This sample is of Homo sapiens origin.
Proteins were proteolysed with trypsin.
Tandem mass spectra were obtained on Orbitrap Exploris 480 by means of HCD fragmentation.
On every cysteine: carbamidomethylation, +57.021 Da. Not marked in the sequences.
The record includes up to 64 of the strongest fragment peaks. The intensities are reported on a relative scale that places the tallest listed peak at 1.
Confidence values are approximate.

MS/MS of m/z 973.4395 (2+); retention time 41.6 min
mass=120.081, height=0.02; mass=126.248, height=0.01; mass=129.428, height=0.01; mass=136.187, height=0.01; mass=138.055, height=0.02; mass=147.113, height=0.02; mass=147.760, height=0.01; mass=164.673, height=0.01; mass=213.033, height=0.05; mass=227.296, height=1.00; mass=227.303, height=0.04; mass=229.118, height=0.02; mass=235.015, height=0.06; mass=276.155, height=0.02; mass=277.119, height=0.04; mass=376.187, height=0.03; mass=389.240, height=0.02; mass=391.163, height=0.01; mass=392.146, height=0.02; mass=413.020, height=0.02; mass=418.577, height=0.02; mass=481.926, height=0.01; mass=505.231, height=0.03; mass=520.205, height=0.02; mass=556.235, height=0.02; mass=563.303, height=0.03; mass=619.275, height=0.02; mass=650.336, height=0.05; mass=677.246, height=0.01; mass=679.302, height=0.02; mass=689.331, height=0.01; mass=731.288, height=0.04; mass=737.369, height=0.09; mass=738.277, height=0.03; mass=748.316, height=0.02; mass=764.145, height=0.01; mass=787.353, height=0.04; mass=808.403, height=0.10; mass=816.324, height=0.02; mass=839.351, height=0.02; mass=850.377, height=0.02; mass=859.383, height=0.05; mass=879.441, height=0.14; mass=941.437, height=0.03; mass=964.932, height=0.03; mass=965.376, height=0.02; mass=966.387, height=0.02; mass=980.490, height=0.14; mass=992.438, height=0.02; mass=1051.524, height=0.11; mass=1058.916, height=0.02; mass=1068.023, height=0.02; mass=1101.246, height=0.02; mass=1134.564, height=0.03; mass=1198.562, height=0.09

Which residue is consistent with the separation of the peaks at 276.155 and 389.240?
The difference is 113.085, which corresponds to leucine or isoleucine (L/I), residue mass 113.084.

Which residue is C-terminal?
Lysine, K.

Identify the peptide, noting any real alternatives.
LDFENEM(ox)ATAASSSSLEK, 0.99

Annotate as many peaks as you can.
ion	m/z
y10+	980.490
y9+	879.441
y11+	1051.524
y8+	808.403
y12+	1198.562
y7+	737.369
y6+	650.336
y16++	859.383
b6-NH3+	731.288
b4+	505.231
p-CH4SO++	941.437
p-NH3++	964.932
y12-CH4SO+	1134.564
y5+	563.303
b3+	376.187
b8+	966.387
b2+	229.118
imm(F)	120.081
y1+	147.113
internal-FENE	520.205
b6+	748.316
y16-H2O++	850.377
b5+	619.275
y3+	389.240
internal-DFE	392.146
y2+	276.155
internal-FEN	391.163

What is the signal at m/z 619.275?
At m/z 619.275: b5+, corresponding to the first 5 residues (LDFEN), charge 1+.

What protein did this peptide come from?
Actin, alpha skeletal muscle (ACTA1, P68133), residues 223 to 240 (shared; other genes: 3).

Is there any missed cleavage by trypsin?
None present.